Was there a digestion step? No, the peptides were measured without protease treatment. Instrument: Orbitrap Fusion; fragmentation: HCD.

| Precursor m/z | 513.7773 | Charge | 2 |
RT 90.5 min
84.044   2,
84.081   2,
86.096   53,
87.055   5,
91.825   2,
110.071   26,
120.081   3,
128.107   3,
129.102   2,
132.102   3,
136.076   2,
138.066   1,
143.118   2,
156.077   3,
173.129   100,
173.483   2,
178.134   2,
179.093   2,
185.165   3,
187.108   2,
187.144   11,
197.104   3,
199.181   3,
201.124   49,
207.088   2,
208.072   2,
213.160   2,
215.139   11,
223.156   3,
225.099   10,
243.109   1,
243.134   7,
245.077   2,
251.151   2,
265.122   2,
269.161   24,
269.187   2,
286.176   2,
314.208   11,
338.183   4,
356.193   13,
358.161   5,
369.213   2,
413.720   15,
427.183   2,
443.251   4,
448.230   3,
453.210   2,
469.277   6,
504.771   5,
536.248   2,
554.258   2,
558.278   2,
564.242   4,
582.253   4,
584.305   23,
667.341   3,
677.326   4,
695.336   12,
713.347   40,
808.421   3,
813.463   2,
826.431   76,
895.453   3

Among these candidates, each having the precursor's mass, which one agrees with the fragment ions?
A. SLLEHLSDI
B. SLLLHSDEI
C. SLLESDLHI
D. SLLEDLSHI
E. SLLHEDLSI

(D)
Count of matched b and y ions: 10 for A, 8 for B, 11 for C, 14 for D and 10 for E.

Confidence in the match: secure, 99%
Peaks accounted for: 132.10 y1, 269.16 y2, 356.19 y3, 469.28 y4, 584.31 y5, 713.35 y6, 826.43 y7, 413.72 y7^2+, 201.12 b2, 314.21 b3, 443.25 b4, 558.28 b5, 895.45 b8, 448.23 b8^2+, 251.15 y2-H2O, 338.18 y3-H2O, 695.34 y6-H2O, 808.42 y7-H2O, 173.13 a2, 504.77 prec-H2O^2+, 197.10 internal SH-CO, 207.09 internal SH-H2O, 215.14 internal LE-CO, 225.10 internal SH, 243.13 internal LE, 245.08 internal ED, 358.16 internal LED, 453.21 internal DLSH, 84.04 imm E-H2O, 86.10 imm L/I, 110.07 imm H